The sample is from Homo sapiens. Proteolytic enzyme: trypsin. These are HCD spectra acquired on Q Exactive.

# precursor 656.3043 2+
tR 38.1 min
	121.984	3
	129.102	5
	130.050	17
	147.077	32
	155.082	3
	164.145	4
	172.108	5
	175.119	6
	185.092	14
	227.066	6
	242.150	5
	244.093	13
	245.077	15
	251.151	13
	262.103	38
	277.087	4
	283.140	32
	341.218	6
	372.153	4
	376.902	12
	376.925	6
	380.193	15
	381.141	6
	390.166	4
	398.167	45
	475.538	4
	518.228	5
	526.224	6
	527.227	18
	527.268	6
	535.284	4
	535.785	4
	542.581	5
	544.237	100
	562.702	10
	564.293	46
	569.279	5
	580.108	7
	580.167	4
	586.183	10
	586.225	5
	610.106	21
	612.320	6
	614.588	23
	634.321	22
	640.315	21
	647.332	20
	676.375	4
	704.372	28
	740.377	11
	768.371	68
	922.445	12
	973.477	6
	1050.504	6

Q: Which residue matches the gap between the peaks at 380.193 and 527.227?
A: That is a gap of 147.034, so it matches methionine (M) with oxidation (residue mass 147.035).

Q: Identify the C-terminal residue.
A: That is glutamine (Q).

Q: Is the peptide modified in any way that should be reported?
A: Reportable modification: yes; oxidation on M4.

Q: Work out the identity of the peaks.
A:
| m/z | ion |
|---|---|
| 130.050 | y1-NH3 |
| 147.077 | y1 |
| 155.082 | internal PG |
| 242.150 | internal LQ |
| 244.093 | y2-H2O |
| 245.077 | y2-NH3 |
| 251.151 | b2 |
| 262.103 | y2 |
| 277.087 | internal EM[Oxidation] |
| 283.140 | internal QPG |
| 372.153 | y3-H2O |
| 380.193 | b3 |
| 390.166 | y3 |
| 398.167 | internal PGQD |
| 518.228 | internal EM[Oxidation]LQ |
| 526.224 | y5-H2O |
| 527.227 | b4 |
| 544.237 | y5 |
| 612.320 | a5 |
| 640.315 | b5 |
| 704.372 | b6-CH4SO |
| 740.377 | a6 |
| 768.371 | b6 |
| 922.445 | b8 |
| 1050.504 | b9 |

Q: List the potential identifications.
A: IHEM[Oxidation]LQPGQDQ (0.99)

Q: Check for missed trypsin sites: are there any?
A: None were missed.

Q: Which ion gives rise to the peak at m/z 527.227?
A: The signal at m/z 527.227 is annotated b4: the first 4 residues (IHEM), charge 1+.